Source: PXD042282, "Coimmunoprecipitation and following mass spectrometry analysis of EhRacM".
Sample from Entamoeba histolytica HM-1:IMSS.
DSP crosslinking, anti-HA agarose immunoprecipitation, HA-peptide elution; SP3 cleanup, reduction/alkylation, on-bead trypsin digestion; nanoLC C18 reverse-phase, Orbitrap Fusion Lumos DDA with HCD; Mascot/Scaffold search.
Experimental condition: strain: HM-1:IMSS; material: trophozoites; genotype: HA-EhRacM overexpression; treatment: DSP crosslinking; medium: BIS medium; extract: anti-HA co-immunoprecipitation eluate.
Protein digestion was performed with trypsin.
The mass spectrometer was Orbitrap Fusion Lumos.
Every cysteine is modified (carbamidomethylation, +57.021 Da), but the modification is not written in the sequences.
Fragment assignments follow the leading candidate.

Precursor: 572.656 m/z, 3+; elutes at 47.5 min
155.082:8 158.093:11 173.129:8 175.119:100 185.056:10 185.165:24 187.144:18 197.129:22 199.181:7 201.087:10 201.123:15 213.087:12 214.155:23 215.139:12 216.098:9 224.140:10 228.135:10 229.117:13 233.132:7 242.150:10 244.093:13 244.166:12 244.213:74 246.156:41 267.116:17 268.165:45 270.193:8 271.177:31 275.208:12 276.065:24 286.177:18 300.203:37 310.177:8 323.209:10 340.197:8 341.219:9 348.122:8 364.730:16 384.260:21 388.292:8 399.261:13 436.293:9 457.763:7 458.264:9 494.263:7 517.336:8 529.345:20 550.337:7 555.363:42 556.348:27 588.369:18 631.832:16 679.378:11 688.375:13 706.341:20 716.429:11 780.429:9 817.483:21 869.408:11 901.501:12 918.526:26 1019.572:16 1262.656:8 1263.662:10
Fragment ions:
214.155,a2
224.140,b2-18
242.150,b2
275.208,y2
286.177,y5-17^2
323.209,b3-18
341.219,b3
388.292,y3
436.293,b4-18
517.336,y4
550.337,b5-18
588.369,y5
631.832,y11^2
679.378,b6-18
688.375,y12^2
716.429,y6
780.429,b7-18
817.483,y7
901.501,y8-17
918.526,y8
1019.572,y9
1262.656,y11
1263.662,y11 M+1
Hits:
#1 QLVINETTTQAELKK, 99%
Monoisotopic mass: 1714.9465 Da | Share of listed intensity explained: 26% | Observed mass: 1714.946 Da